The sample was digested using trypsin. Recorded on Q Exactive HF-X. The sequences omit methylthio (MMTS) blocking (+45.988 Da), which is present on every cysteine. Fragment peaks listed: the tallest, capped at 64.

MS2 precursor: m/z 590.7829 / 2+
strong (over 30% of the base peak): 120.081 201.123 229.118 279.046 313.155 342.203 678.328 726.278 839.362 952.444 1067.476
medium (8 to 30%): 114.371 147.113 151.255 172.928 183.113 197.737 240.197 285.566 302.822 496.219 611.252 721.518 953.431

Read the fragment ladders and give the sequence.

At charge 2+, a precursor m/z of 590.7829 gives a neutral mass of 1179.551 Da.

Here is the y series, read from the C-terminus and starting from water plus a proton (19.018):
y1 147.113: +128.095 = K
y? 496.219: +349.106 = a gap (residues unknown)
y? 611.252: +115.033 = D
y? 726.278: +115.026 = D
y? 839.362: +113.084 = L/I
y? 952.444: +113.082 = L/I
y? 1067.476: +115.032 = D
Step from the last y ion to MH+: 113.08 = L/I

The b ladder begins at 1.007 (a proton) and is read from the N-terminus:
b2 229.118: +228.111 = a gap, perhaps D + L/I, or E + V, or M + P
b3 342.203: +113.085 = L/I

These steps get as far as LDLLDD(349.106 Da)K, leaving the gaps open. I and L are not distinguished.

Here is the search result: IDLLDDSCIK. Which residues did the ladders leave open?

349.106 = SC(mmts)I (calculated 349.113)
Total: 1179.552 Da calculated, 1179.551 Da from the precursor.

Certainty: 99%
What each peak is: 147.113 (y1), 201.123 (a2), 229.118 (b2), 342.203 (b3), 496.219 (y4), 611.252 (y5), 726.278 (y6), 839.362 (y7), 952.444 (y8), 1067.476 (y9)